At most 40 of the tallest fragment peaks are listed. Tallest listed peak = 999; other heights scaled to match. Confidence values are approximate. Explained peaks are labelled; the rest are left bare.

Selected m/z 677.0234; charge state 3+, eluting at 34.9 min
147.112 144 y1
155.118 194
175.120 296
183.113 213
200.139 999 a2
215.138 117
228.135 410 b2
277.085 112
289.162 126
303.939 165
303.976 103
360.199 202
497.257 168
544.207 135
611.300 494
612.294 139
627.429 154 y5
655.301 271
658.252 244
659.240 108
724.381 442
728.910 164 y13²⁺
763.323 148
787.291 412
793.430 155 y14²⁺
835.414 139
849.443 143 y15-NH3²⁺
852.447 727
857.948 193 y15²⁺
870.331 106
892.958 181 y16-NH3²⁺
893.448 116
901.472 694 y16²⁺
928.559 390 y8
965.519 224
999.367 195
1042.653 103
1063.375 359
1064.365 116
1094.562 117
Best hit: NLSEEAENTISVDRPVKK
Probability correct: 90%
Modifications: none | Molecular formula: C85H145N25O32 | Intensity explained: 37% | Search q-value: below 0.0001 | Protein match: Calpain-3 (Capn3, Q64691) | Residues: 579-596 | Taxon: Mus musculus | Observed mass: 2028.048 Da | Order not shown by the fragments: N1-L2, A6-I10, S11-D13, R14-K17
Another precursor seems to contribute: M[Oxidation]EGDLNEMEIQLNHANR [z=3] - y1 (175.120) | b2 (277.085) | y2 (289.162) | y3 (360.199) | y4 (497.257) | y5 (611.300) | y6 (724.381) | y7 (852.447)

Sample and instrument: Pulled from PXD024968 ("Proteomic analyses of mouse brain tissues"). Organism(s): Mus musculus. Enzymatic digestion was performed using trypsin. The spectra come from Q Exactive HF, and fragmentation was by HCD.